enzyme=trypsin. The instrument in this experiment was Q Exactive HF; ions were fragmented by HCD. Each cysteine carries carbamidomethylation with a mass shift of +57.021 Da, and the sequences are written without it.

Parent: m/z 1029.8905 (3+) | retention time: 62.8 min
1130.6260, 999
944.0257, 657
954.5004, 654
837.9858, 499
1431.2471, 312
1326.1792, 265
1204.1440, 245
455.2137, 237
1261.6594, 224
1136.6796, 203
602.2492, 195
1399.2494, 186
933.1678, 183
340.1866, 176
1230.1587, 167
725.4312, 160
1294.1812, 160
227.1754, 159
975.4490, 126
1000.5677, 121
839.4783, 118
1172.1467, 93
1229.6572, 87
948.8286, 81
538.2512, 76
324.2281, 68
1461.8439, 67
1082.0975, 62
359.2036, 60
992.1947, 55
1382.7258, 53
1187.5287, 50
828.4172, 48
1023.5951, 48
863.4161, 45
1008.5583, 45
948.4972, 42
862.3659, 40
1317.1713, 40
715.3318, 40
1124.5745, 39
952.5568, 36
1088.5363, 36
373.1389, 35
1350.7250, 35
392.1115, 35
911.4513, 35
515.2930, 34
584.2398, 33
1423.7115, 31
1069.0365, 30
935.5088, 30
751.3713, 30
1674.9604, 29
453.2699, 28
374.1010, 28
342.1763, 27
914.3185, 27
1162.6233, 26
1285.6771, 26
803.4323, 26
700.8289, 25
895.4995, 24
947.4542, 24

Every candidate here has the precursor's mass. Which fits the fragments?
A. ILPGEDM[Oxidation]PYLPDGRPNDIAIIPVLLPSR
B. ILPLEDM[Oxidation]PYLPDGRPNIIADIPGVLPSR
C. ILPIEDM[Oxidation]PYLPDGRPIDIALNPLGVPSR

C (ILPIEDM[Oxidation]PYLPDGRPIDIALNPLGVPSR).

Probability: 99%
Peak labels: 227.1754 = b_2 | 324.2281 = b_3 | 340.1866 = int. PIE | 342.1763 = y_3-NH3 | 359.2036 = y_3 | 374.1010 = int. EDM[Oxidation]-H2O | 392.1115 = int. EDM[Oxidation] | 453.2699 = int. LPIE | 455.2137 = int. PIED | 515.2930 = y_5 | 602.2492 = int. PIEDM[Oxidation] | 725.4312 = y_7 | 828.4172 = b_7 | 837.9858 = y_16++ | 839.4783 = y_8 | 895.4995 = y_17++ | 935.5088 = y_18-NH3++ | 944.0257 = y_18++ | 952.5568 = y_9 | 954.5004 = y_26+++ | 992.1947 = y_27+++ | 1000.5677 = y_19++ | 1008.5583 = parent-CH4SO+++ | 1023.5951 = y_10 | 1082.0975 = y_20++ | 1088.5363 = b_9 | 1130.6260 = y_21++ | 1136.6796 = y_11 | 1172.1467 = y_22-CH4SO++ | 1204.1440 = y_22++ | 1229.6572 = y_23-CH4SO++ | 1230.1587 = y_23-CH4SO++ 13C | 1261.6594 = y_23++ | 1294.1812 = y_24-CH4SO++ | 1317.1713 = y_24-H2O++ | 1326.1792 = y_24++ | 1350.7250 = y_25-CH4SO++ | 1382.7258 = y_25++ | 1399.2494 = y_26-CH4SO++ | 1431.2471 = y_26++ | 1461.8439 = y_14 | 1674.9604 = y_16